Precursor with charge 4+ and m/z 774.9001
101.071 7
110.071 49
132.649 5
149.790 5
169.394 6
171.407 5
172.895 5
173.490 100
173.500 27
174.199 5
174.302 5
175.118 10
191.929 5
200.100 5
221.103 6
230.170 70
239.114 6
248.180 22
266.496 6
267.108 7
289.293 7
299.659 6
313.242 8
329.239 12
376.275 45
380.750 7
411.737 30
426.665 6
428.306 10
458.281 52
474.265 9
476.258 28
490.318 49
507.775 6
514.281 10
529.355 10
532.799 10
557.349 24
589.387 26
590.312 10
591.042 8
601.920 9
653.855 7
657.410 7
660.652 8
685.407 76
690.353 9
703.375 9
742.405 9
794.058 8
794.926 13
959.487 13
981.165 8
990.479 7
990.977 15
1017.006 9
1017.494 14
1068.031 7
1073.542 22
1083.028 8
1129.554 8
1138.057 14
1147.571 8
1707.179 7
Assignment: [+229.1629]-K[+100.0160]VQHELDEAEERADIAESQVNK[+229.1629]
P(correct): 0.90
Mods: a TMT 6/10/11-plex tag on the N-terminus, succinylation on K1 and a TMT 6/10/11-plex tag on K22 | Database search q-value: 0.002 | Observed mass: 3095.571 Da
Interpreted peaks: 101.07: immonium Q, 110.07: immonium H, 230.17: tag ion, 239.11: internal HE-CO, 267.11: internal HE, 376.28: y1, 411.74: b4^2+, 458.28: b1, 476.26: b5^2+, 490.32: y2, 529.36: a2, 532.80: b6^2+, 557.35: b2, 589.39: y3, 590.31: b7^2+, 657.41: a3, 660.65: b14^3+, 685.41: b3, 690.35: b9^2+, 794.06: b18^3+, 794.93: y12^2+, 959.49: y15^2+, 990.48: b14^2+, 990.98: b14^2+ M+1, 1017.01: y16^2+, 1073.54: y17^2+, 1129.55: y18-NH3^2+, 1138.06: y18^2+

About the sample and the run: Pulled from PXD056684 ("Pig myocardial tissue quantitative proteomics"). The sample originates from Sus scrofa domesticus. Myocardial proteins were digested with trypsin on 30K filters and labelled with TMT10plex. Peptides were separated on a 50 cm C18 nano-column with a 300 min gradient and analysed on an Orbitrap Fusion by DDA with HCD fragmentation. Sample conditions: strain: Large White; material: myocardial tissue. Proteolytic enzyme: trypsin. The instrument was Orbitrap Fusion, and the fragmentation method was HCD.